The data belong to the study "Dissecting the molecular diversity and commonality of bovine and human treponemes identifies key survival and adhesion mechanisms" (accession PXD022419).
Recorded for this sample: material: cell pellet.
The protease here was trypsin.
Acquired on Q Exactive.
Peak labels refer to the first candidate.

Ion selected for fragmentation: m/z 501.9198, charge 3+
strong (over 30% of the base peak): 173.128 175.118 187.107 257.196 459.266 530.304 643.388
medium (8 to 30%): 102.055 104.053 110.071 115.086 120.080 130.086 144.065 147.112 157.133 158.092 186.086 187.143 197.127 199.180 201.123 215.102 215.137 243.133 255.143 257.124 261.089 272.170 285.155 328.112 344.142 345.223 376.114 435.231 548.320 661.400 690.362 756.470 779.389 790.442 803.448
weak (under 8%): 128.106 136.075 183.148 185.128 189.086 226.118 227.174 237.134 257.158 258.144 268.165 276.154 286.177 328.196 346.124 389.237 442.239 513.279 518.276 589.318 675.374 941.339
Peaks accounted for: 175.118 y1 | 345.223 y3 | 459.266 y4 | 530.304 y5 | 643.388 y6 | 756.470 y7 | 158.092 y1-NH3 | 257.158 y2-NH3 | 328.196 y3-NH3 | 442.239 y4-NH3 | 513.279 y5-NH3 | 115.086 a2 | 257.124 int(ANA) | 285.155 int(NAV) | 328.112 int(EDT-H2O) | 346.124 int(EDT) | 376.114 int(MED) | 102.055 E immonium | 104.053 M immonium
Call: AAMEDTEIIANAVR (good, 90%)
Modifications: none | Molecular formula: C62H106N18O23S | Calculated monoisotopic mass: 1502.7399 Da | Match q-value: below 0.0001 | From protein: Cell division protein FtsZ (ftsZ, A0AA87NPE4) | Position in protein: 86-99